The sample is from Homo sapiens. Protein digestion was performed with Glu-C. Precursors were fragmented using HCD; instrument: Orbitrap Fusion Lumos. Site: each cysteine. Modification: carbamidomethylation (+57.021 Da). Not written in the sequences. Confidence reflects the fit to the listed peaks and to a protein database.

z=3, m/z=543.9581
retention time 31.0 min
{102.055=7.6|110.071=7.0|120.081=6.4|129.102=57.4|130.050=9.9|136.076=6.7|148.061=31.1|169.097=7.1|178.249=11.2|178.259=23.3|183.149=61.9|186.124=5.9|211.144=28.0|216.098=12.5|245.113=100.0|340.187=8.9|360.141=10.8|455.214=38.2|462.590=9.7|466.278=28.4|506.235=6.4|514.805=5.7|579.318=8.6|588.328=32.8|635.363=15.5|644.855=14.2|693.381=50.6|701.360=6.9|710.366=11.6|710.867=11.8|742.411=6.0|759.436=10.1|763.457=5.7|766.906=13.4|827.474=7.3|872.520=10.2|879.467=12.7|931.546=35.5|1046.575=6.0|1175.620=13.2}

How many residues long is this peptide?
The peptide has 14 residues.

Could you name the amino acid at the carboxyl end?
Glutamate, E.

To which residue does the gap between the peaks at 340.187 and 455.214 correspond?
With a residue mass of 115.027, aspartate (D) matches the gap of 115.027.

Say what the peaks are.
  148.061 y1
  245.113 y2
  360.141 y3
  742.411 y6
  879.467 y7
  588.328 y10++
  710.366 y12++
  766.906 y13++
  211.144 b2
  340.187 b3
  455.214 b4
  693.381 b12++
  130.050 y1-H2O
  701.360 y12-H2O++
  183.149 a2
  169.097 int PA
  102.055 immonium E
  110.071 immonium H
  710.867 y12++ M+1

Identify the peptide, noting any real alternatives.
1. PIEDPAKHRILDPE (prob. 99%)

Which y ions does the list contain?
y1, y2, y3, y6, y7, y10, y12 and y13.

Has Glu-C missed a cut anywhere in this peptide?
1, on the C-terminal side of E3.